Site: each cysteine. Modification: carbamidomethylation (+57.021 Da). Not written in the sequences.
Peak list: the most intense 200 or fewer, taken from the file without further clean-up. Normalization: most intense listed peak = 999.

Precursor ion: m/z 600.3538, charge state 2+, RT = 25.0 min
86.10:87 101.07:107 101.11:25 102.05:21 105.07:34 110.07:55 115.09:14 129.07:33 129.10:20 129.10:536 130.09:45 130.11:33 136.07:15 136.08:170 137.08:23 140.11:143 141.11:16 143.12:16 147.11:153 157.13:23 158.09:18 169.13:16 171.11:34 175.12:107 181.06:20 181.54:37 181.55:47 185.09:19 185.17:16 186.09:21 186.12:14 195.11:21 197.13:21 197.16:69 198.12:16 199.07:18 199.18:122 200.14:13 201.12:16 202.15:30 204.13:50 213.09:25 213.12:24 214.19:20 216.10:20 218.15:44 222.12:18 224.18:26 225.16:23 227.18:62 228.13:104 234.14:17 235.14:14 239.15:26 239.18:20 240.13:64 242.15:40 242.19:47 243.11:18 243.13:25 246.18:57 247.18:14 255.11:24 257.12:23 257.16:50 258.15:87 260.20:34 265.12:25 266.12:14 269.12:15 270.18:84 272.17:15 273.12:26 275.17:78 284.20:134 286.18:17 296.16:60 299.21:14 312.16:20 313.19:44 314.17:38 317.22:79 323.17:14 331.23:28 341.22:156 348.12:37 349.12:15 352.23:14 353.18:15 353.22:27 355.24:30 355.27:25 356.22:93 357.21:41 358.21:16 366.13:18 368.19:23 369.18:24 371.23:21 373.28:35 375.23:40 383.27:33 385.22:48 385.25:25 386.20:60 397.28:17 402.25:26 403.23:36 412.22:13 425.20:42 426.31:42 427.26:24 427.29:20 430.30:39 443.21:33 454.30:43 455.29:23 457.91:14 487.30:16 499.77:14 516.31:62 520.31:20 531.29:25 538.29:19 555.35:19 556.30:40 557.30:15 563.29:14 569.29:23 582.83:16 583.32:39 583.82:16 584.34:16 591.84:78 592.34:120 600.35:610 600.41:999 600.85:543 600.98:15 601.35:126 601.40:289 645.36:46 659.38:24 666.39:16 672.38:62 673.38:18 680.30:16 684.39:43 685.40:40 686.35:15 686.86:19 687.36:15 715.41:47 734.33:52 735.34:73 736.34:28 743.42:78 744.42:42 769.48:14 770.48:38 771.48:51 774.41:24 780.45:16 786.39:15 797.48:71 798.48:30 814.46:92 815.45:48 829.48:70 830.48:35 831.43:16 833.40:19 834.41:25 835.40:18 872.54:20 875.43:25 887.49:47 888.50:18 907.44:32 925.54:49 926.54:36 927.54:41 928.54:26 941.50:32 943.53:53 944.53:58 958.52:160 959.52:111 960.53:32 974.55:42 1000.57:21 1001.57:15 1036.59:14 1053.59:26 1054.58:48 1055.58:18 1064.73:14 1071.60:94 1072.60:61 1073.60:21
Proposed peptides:
  KIEK[Propionyl]EIQQK (highly likely)
Modifications: propionylation on K4 | Calculated mass: 1198.6921 Da | Explained intensity: 40% | Taxon: Homo sapiens | Measured neutral mass: 1198.693 Da
Fragment matches: imm(L/I) at 86.10, imm(Q) at 101.07, a1+ at 101.11, imm(E) at 102.05, y1-H2O+ at 129.10, y1-NH3+ at 130.09, y1-H2O+ isotope at 130.11, y1+ at 147.11, a2+ at 214.19, b2-H2O+ at 224.18, b2-NH3+ at 225.16, b2+ at 242.19, y2-H2O+ at 257.16, y2-NH3+ at 258.15, y2+ at 275.17, b3-H2O+ at 353.22, b3+ at 371.23, y3-H2O+ at 385.22, y3-NH3+ at 386.20, y3+ at 403.23, int. EK[Propionyl]E-H2O at 425.20, int. IEK[Propionyl] at 427.26, int. EK[Propionyl]E at 443.21, y4+ at 516.31, b4+ at 555.35, int. IEK[Propionyl]E at 556.30, int. IEK[Propionyl]E isotope at 557.30, p-NH3++ at 591.84, p++ at 600.35, p++ isotope at 600.85, p++ 2nd isotope at 601.35, y5+ at 645.36, b5-H2O+ at 666.39, b5+ at 684.39, a6+ at 769.48, b6-NH3+ at 780.45, b6+ at 797.48, b6+ isotope at 798.48, y6+ at 829.48, y6+ isotope at 830.48, b7+ at 925.54, b7+ isotope at 926.54, b7+ 2nd isotope at 927.54, b7+ 3rd isotope at 928.54, y7-NH3+ at 941.50, y7+ at 958.52, y7+ isotope at 959.52, y7+ 2nd isotope at 960.53, b8+ at 1053.59, y8-NH3+ at 1054.58, y8-NH3+ isotope at 1055.58, y8+ at 1071.60, y8+ isotope at 1072.60, y8+ 2nd isotope at 1073.60

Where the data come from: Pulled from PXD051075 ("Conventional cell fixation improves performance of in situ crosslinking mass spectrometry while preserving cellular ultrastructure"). Species listed for the study: Escherichia coli and Homo sapiens. Peptides were produced with trypsin as the protease. MS2 spectra: HCD, acquired on Orbitrap Eclipse.